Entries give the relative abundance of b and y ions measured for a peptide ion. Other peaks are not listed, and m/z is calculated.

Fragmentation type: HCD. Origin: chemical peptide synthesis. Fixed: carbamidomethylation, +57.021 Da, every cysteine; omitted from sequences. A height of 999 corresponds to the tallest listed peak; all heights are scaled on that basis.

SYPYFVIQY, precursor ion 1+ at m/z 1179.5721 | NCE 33
310.140 597 y2
348.155 500 b3
511.219 388 b4
658.287 999 b5
757.356 429 b6

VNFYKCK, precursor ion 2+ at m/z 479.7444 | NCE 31
147.113 113 y1
214.119 673 b2
307.143 572 y2
361.187 124 b3
373.189 240 y5^2
430.210 725 y6^2
435.238 352 y3
598.302 585 y4
745.370 999 y5
859.413 572 y6

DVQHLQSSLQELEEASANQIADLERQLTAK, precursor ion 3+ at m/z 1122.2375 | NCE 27
147.113 125 y1
215.103 82 b2
218.150 194 y2
319.198 200 y3
343.161 98 b3
432.282 45 y4
479.788 295 y8^2
480.220 645 b4
537.301 22 y9^2
560.340 37 y5
568.788 19 b10^2
572.820 45 y10^2
593.304 813 b5
629.362 43 y11^2
633.310 102 b11^2
689.852 71 b12^2
693.391 87 y12^2
716.441 114 y6
721.363 492 b6
750.412 80 y13^2
754.373 68 b13^2
785.931 64 y14^2
808.395 142 b7
818.894 86 b14^2
829.447 100 y15^2
845.484 44 y7
854.413 70 b15^2
864.966 69 y16^2
895.427 40 b8
929.487 82 y17^2
958.568 134 y8
994.008 48 y18^2
1008.511 999 b9
1054.498 85 b19^2
1115.072 108 y20^2
1136.569 79 b10
1144.632 141 y10
1146.559 22 b21^2
1179.101 106 y21^2
1204.072 28 b22^2
1235.643 144 y22^2
1257.716 47 y11
1265.612 73 b11
1279.159 162 y23^2
1322.675 314 y24^2
1378.696 191 b12
1385.775 24 y12
1386.704 435 y25^2
1403.186 21 b25^2
1443.246 243 y26^2
1467.215 20 b26^2
1499.818 40 y13
1507.739 33 b13
1511.776 99 y27^2
1523.757 39 b27^2
1574.281 31 b28^2
1636.781 32 b14
1657.887 28 y15
1707.818 23 b15

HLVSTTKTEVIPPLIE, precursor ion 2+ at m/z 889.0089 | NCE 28
148.060 31 y1
251.150 155 b2
261.145 50 y2
350.219 50 b3
437.251 15 b4
471.281 56 y4
548.803 17 b10^2
568.334 999 y5
605.346 20 b11^2
653.872 69 b12^2
681.418 21 y6
702.398 94 b13^2
758.940 279 b14^2
815.482 157 b15^2
997.531 39 b9
1096.600 104 b10
1209.684 616 b11
1526.868 32 y14

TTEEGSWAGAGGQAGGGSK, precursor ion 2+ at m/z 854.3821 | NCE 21
147.113 76 y1
348.188 88 y4
405.209 195 y5
461.188 105 b4
476.246 155 y6
605.241 95 b6
661.326 124 y8
718.348 492 y9
753.334 265 y17^2
789.385 179 y10
791.321 216 b7
846.406 999 y11
862.358 252 b8
917.444 840 y12
919.379 117 b9
990.416 161 b10
1103.523 333 y13
1247.576 212 y15
1376.619 109 y16

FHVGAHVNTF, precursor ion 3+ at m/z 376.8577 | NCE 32
166.086 999 y1
285.135 971 b2
325.164 457 b6^2
374.698 135 b7^2
384.203 177 b3
431.720 81 b8^2
512.262 227 b5
649.320 352 b6

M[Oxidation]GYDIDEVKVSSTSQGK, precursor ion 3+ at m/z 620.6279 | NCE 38
147.113 398 y1
204.134 541 y2
205.064 346 b2
332.193 212 y3
368.127 210 b3
419.225 293 y4
461.254 210 y9^2
483.154 181 b4
520.273 207 y5
575.309 88 y11^2
607.305 419 y6
632.823 300 y12^2
689.365 87 y13^2
694.337 999 y7
746.878 109 y14^2
793.405 855 y8
828.410 71 y15^2
856.921 73 y16^2
921.500 425 y9
1020.568 95 y10
1264.638 130 y12

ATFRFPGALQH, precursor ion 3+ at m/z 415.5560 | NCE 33
156.077 999 y1
173.092 72 b2
238.634 15 b4^2
284.135 46 y2
311.669 22 y6^2
312.169 24 b5^2
397.219 44 y3
463.254 24 y8^2
468.257 29 y4
476.262 115 b4
525.278 81 y5
536.788 112 y9^2
587.312 36 y10^2
622.331 54 y6
623.330 61 b5
777.404 108 b7
848.441 14 b8

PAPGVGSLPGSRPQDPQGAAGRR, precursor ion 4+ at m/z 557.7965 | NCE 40
130.085 22 y3^3
169.097 167 b2
175.119 204 y1
265.662 6 y5^2
294.172 16 y6^2
323.171 19 b4
358.202 19 y7^2
388.242 11 y3
406.728 999 y8^2
422.240 6 b5
459.279 16 y4
464.241 5 y9^2
517.270 175 y15^3
528.271 6 y10^2
530.316 8 y5
554.964 36 y16^3
576.797 27 y11^2
583.975 26 y17^3
587.337 47 y6
602.982 145 y18^3
636.005 55 y19^3
655.012 122 y20^3
687.363 50 y21^3
698.364 30 y13^2
715.396 13 y7
726.874 22 y14^2
775.401 239 y15^2
812.449 124 y8
831.943 21 y16^2
875.459 18 y17^2
903.970 53 y18^2
953.504 8 y19^2
982.014 20 y20^2
1152.587 44 y11